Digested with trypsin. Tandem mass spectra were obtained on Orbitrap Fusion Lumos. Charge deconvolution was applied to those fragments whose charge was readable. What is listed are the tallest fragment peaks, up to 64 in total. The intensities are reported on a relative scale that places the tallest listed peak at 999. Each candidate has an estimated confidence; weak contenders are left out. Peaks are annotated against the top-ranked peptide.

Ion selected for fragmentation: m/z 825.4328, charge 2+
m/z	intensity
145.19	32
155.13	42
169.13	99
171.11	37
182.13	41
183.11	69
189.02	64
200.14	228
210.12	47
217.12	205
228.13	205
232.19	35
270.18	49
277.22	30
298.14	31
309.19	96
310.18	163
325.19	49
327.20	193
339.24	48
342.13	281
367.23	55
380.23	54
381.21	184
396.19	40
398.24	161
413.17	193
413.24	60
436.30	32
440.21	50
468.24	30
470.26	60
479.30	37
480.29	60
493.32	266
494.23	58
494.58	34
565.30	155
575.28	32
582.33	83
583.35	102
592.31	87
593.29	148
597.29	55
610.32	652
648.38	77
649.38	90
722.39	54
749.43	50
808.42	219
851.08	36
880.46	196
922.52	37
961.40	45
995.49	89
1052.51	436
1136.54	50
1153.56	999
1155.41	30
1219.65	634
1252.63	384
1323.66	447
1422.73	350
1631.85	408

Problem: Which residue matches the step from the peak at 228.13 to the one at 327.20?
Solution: A gap of 99.07 fits valine (V), residue mass 99.07.

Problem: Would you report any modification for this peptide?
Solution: Yes. To be listed: a heavy SILAC label on K17.

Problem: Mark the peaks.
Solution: 1153.56 = y12, 1323.66 = y14, 1052.51 = y11, 1252.63 = y13, 1422.73 = y15, 493.32 = y5, 200.14 = a2, 228.13 = b2, 880.46 = y9, 327.20 = b3, 381.21 = b4-NH3, 310.18 = b3-NH3, 398.24 = b4, 309.19 = b3-H2O, 995.49 = y10, 380.23 = b4-H2O, 722.39 = y7, 270.18 = int VVA, 210.12 = b2-H2O, 155.13 = y1, 171.11 = int VA, 479.30 = b5-H2O, 436.30 = y4

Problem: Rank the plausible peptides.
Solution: QVVAVTGDGTNDGPALK[+8.0142] (0.99)

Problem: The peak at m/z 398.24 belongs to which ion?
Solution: m/z 398.24 represents b4, namely the first 4 residues (QVVA), charge 1+.